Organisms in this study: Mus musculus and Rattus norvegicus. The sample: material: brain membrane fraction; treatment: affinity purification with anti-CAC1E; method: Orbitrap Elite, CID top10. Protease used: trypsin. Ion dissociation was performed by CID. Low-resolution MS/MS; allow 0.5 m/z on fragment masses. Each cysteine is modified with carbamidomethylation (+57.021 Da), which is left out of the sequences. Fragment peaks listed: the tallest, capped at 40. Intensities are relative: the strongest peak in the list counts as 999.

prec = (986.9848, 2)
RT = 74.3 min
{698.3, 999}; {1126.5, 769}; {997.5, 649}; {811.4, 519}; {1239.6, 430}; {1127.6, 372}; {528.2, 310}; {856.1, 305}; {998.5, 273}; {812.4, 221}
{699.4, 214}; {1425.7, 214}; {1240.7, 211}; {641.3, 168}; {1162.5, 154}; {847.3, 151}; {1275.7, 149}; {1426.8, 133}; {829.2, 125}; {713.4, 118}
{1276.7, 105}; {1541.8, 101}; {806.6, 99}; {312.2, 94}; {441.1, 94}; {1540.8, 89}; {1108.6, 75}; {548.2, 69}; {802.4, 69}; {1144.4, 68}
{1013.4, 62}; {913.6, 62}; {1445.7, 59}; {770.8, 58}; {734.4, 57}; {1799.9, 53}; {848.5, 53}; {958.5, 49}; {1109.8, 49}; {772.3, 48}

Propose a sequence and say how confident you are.
FDVADWLEWLGLSEHR [0.99]

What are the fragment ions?
y2: 312.2
y3: 441.1
y4: 528.2
b5: 548.2
y5: 641.3
y6: 698.3
y6 iso1: 699.4
y11²⁺: 713.4
b6: 734.4
y12²⁺: 770.8
y13²⁺: 806.6
y7: 811.4
y7 iso1: 812.4
b7: 847.3
b7 iso1: 848.5
y14²⁺: 856.1
y15²⁺: 913.6
b8-H2O: 958.5
y8: 997.5
y8 iso1: 998.5
y9-H2O: 1108.6
y9-H2O iso1: 1109.8
y9: 1126.5
y9 iso1: 1127.6
b9-H2O: 1144.4
b9: 1162.5
y10: 1239.6
y10 iso1: 1240.7
b10: 1275.7
b10 iso1: 1276.7
y11: 1425.7
y11 iso1: 1426.8
b12: 1445.7
y12: 1540.8
y12 iso1: 1541.8

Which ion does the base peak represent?
The peak at m/z 698.3 belongs to y6, i.e. the last 6 residues (GLSEHR), charge 1+.

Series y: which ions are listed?
y2, y3, y4, y5, y6, y7, y8, y9, y10, y11, y12, y13, y14 and y15.

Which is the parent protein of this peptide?
SH3 and multiple ankyrin repeat domains protein 1 (Shank1, D3YZU1, Mus musculus), residues 2107 to 2122; the same sequence is also encoded elsewhere (other genes: 1).

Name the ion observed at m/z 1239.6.
Identity of m/z 1239.6: y10 - the last 10 residues (LEWLGLSEHR), charge 1+.